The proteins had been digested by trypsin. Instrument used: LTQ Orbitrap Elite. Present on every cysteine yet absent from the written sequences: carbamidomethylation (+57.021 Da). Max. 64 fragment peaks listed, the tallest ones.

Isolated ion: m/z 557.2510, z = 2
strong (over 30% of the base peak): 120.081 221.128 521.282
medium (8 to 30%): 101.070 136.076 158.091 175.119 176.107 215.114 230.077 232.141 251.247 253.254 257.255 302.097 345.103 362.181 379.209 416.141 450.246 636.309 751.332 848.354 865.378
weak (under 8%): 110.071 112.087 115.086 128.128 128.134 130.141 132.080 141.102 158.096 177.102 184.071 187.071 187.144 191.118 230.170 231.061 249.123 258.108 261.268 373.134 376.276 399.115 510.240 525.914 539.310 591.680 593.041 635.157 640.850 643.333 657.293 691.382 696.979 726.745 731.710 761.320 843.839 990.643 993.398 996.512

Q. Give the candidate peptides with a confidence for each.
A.
#1 TFNDDAAFGR (prob. 0.99)

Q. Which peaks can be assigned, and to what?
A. 175.12 is y1, 232.14 is y2, 379.21 is y3, 450.25 is y4, 521.28 is y5, 636.31 is y6, 751.33 is y7, 865.38 is y8, 249.12 is b2, 158.09 is y1-NH3, 215.11 is y2-NH3, 362.18 is y3-NH3, 848.35 is y8-NH3, 221.13 is a2, 187.07 is DA internal, 230.08 is ND internal, 231.06 is DD internal, 258.11 is DAA internal, 302.10 is DDA internal, 345.10 is NDD internal, 373.13 is DDAA internal, 416.14 is NDDA internal, 112.09 is immonium R-NH3, 120.08 is immonium F

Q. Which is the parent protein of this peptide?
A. Arachidonate 5-lipoxygenase (MGAL_10B037563, A0A8B6EVT8), residues 215 to 224.

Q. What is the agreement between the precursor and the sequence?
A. The theoretical m/z is 557.2516, which gives an error of -1.1 ppm.

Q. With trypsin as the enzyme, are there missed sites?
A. No.